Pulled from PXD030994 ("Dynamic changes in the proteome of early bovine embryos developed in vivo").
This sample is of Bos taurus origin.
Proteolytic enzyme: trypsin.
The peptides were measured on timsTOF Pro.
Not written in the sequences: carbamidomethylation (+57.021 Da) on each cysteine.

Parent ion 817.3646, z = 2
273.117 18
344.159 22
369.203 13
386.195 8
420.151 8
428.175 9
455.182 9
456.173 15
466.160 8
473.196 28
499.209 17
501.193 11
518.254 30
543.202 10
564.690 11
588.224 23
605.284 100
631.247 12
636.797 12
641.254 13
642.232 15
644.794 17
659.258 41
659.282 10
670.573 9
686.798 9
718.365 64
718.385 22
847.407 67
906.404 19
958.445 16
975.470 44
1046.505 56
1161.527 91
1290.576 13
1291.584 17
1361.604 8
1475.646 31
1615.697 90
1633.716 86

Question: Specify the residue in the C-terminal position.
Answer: Arginine, i.e. R.

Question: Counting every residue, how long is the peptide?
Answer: It has 15 residues.

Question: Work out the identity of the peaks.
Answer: 518.254 (y4), 605.284 (y5 +S), 718.365 (y6 +L), 847.407 (y7 +E), 975.470 (y8 +Q), 1046.505 (y9 +A), 1161.527 (y10 +D), 1290.576 (y11 +E), 1361.604 (y12 +A), 1475.646 (y13 +N), 273.117 (b3 +SAN), 344.159 (b4 +A), 473.196 (b5 +E), 588.224 (b6 +D), 659.258 (b7 +A), 386.195 (y3-NH3), 958.445 (y8-NH3), 455.182 (b5-H2O), 456.173 (b5-NH3), 641.254 (b7-H2O), 642.232 (b7-NH3), 1633.716 (parent), 1291.584 (y11 iso1)

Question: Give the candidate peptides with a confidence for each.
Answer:
  SANAEDAQELSDVER, 0.99

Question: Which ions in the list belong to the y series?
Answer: y4, y5, y6, y7, y8, y9, y10, y11, y12 and y13.